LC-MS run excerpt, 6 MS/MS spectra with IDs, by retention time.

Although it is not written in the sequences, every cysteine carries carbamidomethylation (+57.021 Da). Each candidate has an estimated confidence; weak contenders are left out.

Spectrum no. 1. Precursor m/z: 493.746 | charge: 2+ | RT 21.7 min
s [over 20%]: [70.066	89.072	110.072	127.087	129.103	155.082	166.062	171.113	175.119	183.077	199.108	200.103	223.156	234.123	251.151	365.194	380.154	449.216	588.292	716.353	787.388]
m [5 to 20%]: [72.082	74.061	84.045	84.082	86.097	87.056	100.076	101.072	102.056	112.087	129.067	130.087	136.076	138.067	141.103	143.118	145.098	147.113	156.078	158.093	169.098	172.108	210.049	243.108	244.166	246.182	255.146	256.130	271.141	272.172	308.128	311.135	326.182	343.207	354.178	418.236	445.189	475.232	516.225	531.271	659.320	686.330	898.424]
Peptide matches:
  AQAGAGGMAPR	firm
PTMs: none
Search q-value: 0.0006
Peak annotations: 175.119 (y1), 272.172 (y2), 343.207 (y3), 531.271 (y5), 588.292 (y6), 716.353 (y8), 787.388 (y9), 200.103 (b2), 271.141 (b3), 158.093 (y1-17), 255.146 (y2-17), 326.182 (y3-17), 898.424 (y10-17), 183.077 (b2-17), 311.135 (b4-17), 172.108 (a2), 243.108 (GAGG internal), 70.066 (P immonium), 84.045 (Q-17 immonium), 101.072 (Q immonium), 112.087 (R-17 immonium)

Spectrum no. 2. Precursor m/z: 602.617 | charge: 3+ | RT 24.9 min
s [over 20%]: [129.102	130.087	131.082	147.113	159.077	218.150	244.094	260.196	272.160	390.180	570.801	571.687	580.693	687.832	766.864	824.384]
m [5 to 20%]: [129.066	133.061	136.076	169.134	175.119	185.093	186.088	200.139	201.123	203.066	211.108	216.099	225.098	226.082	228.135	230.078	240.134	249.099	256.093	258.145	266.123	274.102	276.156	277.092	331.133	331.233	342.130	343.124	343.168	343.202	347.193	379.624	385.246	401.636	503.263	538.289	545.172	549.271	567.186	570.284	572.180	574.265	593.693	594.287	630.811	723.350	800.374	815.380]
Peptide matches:
  SADSANLNASRDEQAEK	firm
PTMs: none
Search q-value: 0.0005
Peak annotations: 147.113 (y1), 276.156 (y2), 347.193 (y3), 574.265 (y10(2+)), 630.811 (y11(2+)), 687.832 (y12(2+)), 723.350 (y13(2+)), 766.864 (y14(2+)), 824.384 (y15(2+)), 159.077 (b2), 274.102 (b3), 129.102 (y1-18), 130.087 (y1-17), 258.145 (y2-18), 815.380 (y15-18(2+)), 256.093 (b3-18), 343.124 (b4-18), 131.082 (a2)

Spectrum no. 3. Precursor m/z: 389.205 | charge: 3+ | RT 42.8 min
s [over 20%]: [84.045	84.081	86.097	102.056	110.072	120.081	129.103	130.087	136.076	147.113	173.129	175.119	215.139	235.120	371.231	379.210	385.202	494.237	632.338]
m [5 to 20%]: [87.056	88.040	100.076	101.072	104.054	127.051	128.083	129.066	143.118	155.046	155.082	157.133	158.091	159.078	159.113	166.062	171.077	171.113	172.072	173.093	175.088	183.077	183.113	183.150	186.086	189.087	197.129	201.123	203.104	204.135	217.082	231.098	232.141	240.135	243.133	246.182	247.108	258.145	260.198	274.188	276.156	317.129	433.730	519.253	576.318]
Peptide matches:
  EAVPHLEASGR	firm
PTMs: none
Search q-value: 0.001
Peak annotations: 175.119 (y1), 232.141 (y2), 519.253 (y5), 632.338 (y6), 385.202 (y7(2+)), 433.730 (y8(2+)), 158.091 (y1-17), 183.077 (b2-18), 102.056 (a1), 173.093 (a2), 84.045 (E-18 immonium), 86.097 (L/I immonium), 110.072 (H immonium)

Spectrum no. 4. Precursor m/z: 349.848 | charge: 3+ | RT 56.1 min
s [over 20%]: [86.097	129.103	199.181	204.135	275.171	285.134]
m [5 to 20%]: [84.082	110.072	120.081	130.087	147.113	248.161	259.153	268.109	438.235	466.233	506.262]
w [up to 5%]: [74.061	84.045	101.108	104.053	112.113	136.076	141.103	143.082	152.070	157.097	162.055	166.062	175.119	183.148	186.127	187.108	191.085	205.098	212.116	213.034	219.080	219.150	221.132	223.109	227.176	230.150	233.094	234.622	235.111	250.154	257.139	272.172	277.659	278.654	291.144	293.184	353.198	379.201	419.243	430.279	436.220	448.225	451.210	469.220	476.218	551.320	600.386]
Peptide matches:
  FHPSLSMTK	firm
PTMs: none
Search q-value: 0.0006
Peak annotations: 147.113 (y1), 74.061 (y1(2+)), 248.161 (y2), 379.201 (y3), 466.233 (y4), 285.134 (b2), 469.220 (b4), 235.111 (b4(2+)), 451.210 (b8(2+)), 129.103 (y1-18), 130.087 (y1-17), 230.150 (y2-18), 448.225 (y4-18), 257.139 (a2), 191.085 (SM-28 internal), 219.080 (SM internal), 233.094 (MT internal), 84.082 (K-17 immonium), 86.097 (L/I immonium), 101.108 (K immonium), 104.053 (M immonium), 110.072 (H immonium), 120.081 (F immonium)

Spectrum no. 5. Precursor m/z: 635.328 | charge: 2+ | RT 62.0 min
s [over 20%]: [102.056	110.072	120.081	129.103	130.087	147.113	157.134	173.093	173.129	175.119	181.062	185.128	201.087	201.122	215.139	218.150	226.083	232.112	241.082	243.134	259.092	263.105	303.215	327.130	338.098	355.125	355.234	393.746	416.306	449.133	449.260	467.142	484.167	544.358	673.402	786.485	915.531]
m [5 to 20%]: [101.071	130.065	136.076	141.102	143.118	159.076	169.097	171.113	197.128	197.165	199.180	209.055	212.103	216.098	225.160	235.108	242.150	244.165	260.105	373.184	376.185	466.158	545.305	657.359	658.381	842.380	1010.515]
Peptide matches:
  [-17.0265]-QNEELEQIRK	firm
PTMs: cyclisation to pyroglutamate on the N-terminus
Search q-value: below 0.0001
Peak annotations: 147.113 (y1), 303.215 (y2), 544.358 (y4), 673.402 (y5), 786.485 (y6), 393.746 (y6(2+)), 915.531 (y7), 226.083 (b2), 355.125 (b3), 484.167 (b4), 129.103 (y1-18), 130.087 (y1-17), 449.260 (y7-18(2+)), 209.055 (b2-17), 338.098 (b3-17), 466.158 (b4-18), 467.142 (b4-17), 327.130 (a3), 215.139 (EL-28 internal), 241.082 (EE-18 internal), 242.150 (QI internal), 243.134 (EL internal), 259.092 (EE internal), 101.071 (Q immonium), 102.056 (E immonium)

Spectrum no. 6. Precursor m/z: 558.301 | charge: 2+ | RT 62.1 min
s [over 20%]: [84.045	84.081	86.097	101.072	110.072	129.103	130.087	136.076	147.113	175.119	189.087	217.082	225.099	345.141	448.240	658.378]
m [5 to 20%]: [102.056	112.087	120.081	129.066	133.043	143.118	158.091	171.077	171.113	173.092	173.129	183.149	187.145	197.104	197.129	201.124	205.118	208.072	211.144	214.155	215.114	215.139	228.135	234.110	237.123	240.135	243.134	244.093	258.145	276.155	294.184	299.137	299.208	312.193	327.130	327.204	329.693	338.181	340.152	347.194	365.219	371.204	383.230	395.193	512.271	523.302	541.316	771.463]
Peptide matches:
  TDQIPLTAEK	firm
PTMs: none
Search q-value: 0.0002
Peak annotations: 147.113 (y1), 276.155 (y2), 347.194 (y3), 448.240 (y4), 658.378 (y6), 329.693 (y6(2+)), 771.463 (y7), 217.082 (b2), 345.141 (b3), 129.103 (y1-18), 130.087 (y1-17), 258.145 (y2-18), 327.130 (b3-18), 189.087 (a2), 294.184 (PLT-18 internal), 312.193 (PLT internal), 383.230 (PLTA internal), 512.271 (PLTAE internal), 84.045 (E-18 immonium), 84.081 (K-17 immonium), 86.097 (L/I immonium), 101.072 (Q immonium), 102.056 (E immonium)

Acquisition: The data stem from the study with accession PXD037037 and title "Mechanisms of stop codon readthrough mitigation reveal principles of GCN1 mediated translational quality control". The study's record names Caenorhabditis elegans and Homo sapiens. Protease used: trypsin. Tandem mass spectra were obtained on Q Exactive HF by means of HCD fragmentation.